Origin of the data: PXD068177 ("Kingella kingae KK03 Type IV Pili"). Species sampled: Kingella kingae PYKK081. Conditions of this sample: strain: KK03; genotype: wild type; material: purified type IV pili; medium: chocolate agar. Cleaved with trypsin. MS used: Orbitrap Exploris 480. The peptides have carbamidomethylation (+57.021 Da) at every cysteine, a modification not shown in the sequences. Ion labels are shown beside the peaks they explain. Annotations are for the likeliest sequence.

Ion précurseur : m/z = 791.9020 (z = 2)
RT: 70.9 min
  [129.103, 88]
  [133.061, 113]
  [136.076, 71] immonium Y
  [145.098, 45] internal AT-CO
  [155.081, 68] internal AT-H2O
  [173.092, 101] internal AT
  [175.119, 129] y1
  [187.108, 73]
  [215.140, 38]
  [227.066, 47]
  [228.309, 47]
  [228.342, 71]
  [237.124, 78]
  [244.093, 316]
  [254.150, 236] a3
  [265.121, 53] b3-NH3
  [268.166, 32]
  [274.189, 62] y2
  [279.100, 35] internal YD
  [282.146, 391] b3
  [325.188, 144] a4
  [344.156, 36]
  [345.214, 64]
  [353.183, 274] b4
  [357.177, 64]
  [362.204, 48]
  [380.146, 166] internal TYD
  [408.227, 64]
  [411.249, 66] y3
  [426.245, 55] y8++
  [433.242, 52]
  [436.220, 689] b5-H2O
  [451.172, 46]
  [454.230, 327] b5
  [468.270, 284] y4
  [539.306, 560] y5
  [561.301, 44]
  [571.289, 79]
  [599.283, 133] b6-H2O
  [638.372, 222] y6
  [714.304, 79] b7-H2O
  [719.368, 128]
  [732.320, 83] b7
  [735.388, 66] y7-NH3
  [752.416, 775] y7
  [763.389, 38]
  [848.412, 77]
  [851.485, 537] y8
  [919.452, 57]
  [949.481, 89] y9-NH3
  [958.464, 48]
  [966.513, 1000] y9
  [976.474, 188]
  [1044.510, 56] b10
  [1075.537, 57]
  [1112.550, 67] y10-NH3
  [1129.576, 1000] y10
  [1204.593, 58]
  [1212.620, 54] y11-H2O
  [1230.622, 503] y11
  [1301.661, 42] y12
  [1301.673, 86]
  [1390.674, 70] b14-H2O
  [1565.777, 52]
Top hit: [-17.0265]-QGIATYDVNVAGHVR
Probability: 99%
Other contenders: none
Mods: cyclisation to pyroglutamate on the N-terminus
Elemental formula: C69H107N21O22
Calculated monoisotopic mass: 1581.7900 Da
Error: -0.3 ppm
Share of listed intensity explained: 80%
From protein: Transferrin-binding protein 2 (tbpB_2, A0AAX2J797)
Neutral mass: 1581.789 Da
Order taken from the database: Q1-I3